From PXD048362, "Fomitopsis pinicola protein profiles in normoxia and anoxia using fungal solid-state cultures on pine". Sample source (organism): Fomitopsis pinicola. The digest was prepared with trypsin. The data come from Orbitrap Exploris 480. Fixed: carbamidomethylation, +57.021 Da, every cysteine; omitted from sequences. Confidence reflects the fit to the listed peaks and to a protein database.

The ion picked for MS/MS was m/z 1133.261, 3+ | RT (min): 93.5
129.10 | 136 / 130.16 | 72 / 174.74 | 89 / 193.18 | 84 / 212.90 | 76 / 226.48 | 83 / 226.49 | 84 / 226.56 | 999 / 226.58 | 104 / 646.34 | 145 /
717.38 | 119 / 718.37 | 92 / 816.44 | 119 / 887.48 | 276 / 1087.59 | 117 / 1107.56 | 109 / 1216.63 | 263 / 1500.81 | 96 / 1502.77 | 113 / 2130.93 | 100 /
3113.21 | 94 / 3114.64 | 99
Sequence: LKPPFPADVGLFGCPTTVANVETVAVAPTICR 60%
Fragment ions: 646.34 y5+, 717.38 y6+, 816.44 y7+, 887.48 y8+, 1087.59 y10+, 1216.63 y11+, 1500.81 y14+